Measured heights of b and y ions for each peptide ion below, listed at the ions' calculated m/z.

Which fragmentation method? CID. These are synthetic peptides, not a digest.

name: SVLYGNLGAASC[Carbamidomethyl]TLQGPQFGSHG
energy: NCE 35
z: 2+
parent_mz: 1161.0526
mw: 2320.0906
peakList:
  759.344: 1000  # y15^2
  786.353: 582  # y8
  1574.702: 320  # y16
  1375.606: 275  # y13
  1535.752: 217  # b15
  1011.460: 200  # y20^2
  1446.643: 185  # y14
  929.929: 141  # y19^2
  1517.680: 136  # y15
  729.331: 135  # y7
  1128.543: 120  # y11
  1288.574: 107  # y12
  914.411: 95  # y9
  1027.496: 81  # y10
  1407.694: 80  # b14
  1592.774: 68  # b16
  747.404: 60  # b7
  1687.786: 57  # y17
  946.499: 57  # b10
  875.462: 54  # b9
  1033.531: 48  # b11
  504.220: 42  # y5
  1858.850: 37  # y19
  1964.953: 34  # b19
  357.152: 22  # y4
  1123.537: 22  # b22^2
  634.320: 22  # b6
  1801.829: 21  # y18
  1117.537: 20  # y22^2
  1817.885: 19  # b18
  1294.610: 17  # b13
  804.425: 14  # b8
  1193.562: 14  # b12
  463.255: 13  # b4
  723.825: 13  # y14^2
  1689.827: 10  # b17
  520.277: 6  # b5
  688.307: 5  # y13^2
  632.279: 4  # y6

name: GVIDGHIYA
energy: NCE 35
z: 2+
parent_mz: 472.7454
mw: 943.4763
peakList:
  394.701: 1000  # y7^2
  788.394: 649  # y7
  675.310: 542  # y6
  428.222: 431  # b8^2
  855.436: 258  # b8
  270.181: 160  # b3
  560.283: 127  # y5
  157.097: 122  # b2
  692.373: 116  # b7
  253.118: 82  # y2
  385.208: 62  # b4
  579.289: 20  # b6
  366.202: 17  # y3
  346.690: 7  # b7^2
  444.235: 6  # y8^2
  442.230: 5  # b5
  503.261: 5  # y4
  338.158: 2  # y6^2
  290.148: 1  # b6^2
  252.134: 1  # y4^2
  887.462: 1  # y8

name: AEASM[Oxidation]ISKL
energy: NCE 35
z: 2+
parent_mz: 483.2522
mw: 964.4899
peakList:
  417.705: 1000  # b8^2
  765.417: 419  # y7
  834.403: 389  # b8
  706.308: 343  # b7
  460.313: 274  # y4
  201.087: 206  # b2
  619.276: 177  # b6
  694.380: 149  # y6
  260.197: 145  # y2
  347.229: 119  # y3
  506.192: 86  # b5
  272.124: 68  # b3
  383.212: 65  # y7^2
  607.348: 47  # y5
  447.734: 35  # y8^2
  359.156: 28  # b4
  304.178: 6  # y5^2
  894.460: 4  # y8